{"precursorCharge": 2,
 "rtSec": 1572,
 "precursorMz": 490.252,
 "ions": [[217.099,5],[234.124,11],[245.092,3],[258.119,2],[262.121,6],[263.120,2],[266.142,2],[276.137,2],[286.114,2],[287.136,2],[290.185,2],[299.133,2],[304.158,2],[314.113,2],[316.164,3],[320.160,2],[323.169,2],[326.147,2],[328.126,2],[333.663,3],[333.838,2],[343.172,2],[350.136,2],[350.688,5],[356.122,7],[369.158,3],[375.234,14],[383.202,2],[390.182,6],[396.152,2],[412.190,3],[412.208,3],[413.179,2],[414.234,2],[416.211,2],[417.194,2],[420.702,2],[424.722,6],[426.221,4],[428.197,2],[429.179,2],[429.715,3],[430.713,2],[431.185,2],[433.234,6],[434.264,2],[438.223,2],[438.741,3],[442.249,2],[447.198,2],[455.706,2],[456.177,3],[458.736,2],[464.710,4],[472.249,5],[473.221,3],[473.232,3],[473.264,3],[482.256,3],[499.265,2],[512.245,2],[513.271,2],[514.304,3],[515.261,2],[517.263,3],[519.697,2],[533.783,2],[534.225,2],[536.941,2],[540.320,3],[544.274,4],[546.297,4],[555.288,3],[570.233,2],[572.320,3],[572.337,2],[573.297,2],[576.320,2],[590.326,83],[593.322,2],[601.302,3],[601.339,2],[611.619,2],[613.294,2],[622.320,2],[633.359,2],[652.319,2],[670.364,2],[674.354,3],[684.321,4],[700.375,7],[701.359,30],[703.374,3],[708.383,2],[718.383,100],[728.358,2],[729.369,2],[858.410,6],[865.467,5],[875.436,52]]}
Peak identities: 718.383 [y6], 590.326 [y5], 701.359 [y6-17], 375.234 [y3], 234.124 [a2], 700.375 [y6-18], 390.182 [b3], 262.121 [b2], 424.722 [y7-17^2], 433.234 [y7^2], 350.688 [y6-18^2], 472.249 [y4-17], 865.467 [y7], 245.092 [b2-17], 473.221 [b4-18], 572.320 [y5-18], 573.297 [y5-17], 276.137 [FQ internal]
Peptide: NFQTNSLR
How sure: probable, 85%
Not ruled out: other (outside chance, 15%)
Modifications: none
Molecular formula: C41H66N14O14
Monoisotopic mass: 978.4883 Da
Intensity explained: 54%
Neutral mass: 978.489 Da

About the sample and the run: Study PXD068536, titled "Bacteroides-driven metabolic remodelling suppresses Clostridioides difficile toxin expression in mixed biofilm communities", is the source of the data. Material from Phocaeicola dorei CL02T00C15 was analysed. Experimental condition: strain: CL02T00C15; medium: SAB+ broth. Cleavage enzyme: trypsin. Instrument = timsTOF Pro.